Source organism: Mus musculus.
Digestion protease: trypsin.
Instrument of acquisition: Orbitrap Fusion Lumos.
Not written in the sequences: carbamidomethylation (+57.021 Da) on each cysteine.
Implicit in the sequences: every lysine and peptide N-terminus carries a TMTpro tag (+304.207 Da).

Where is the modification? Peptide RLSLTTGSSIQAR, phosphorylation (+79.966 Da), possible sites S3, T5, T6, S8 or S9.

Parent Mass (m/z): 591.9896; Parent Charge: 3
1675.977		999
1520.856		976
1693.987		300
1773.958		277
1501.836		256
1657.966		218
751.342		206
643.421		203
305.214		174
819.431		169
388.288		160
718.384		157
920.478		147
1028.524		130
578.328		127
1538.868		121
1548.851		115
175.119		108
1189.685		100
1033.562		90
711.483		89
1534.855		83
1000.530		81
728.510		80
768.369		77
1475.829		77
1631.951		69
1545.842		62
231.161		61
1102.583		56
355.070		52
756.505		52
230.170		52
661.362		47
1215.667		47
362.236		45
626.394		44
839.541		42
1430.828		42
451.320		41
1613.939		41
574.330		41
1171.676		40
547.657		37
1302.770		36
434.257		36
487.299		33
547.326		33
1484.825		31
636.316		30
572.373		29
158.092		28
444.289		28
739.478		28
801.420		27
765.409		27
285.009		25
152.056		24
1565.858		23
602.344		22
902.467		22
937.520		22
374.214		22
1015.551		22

A fit to y9 at 920.478 and y10 at 1033.562 is obtained with S3 and not with T5. The observation of y8 at 819.431, y9 at 920.478 and y10 at 1033.562 is consistent with S3 and inconsistent with T6. When tested against y7 at 718.384, y8 at 819.431 and y9 at 920.478, the placement at S3 holds and the placement at S8 does not. The site is S3, that is, RLS(ph)LTTGSSIQAR.

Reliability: very high, 99%
Peaks accounted for: y1-NH3 = 158.092, y1 = 175.119, b1(2+) = 231.161, cleaved tag = 305.214, y3 = 374.214, y4 = 487.299, y5 = 574.330, b3-H3PO4 = 643.421, y6 = 661.362, y7 = 718.384, b4-H3PO4 = 756.505, y8-H2O = 801.420, y8 = 819.431, y9-H2O = 902.467, y9 = 920.478, b5-H2O = 937.520, y10-H2O = 1015.551, y10 = 1033.562, y11-H3PO4 = 1102.583, b9-H3PO4 = 1189.685, y12-H3PO4 = 1215.667, b10-H3PO4 = 1302.770, b11-H3PO4 = 1430.828, precursor = 1773.958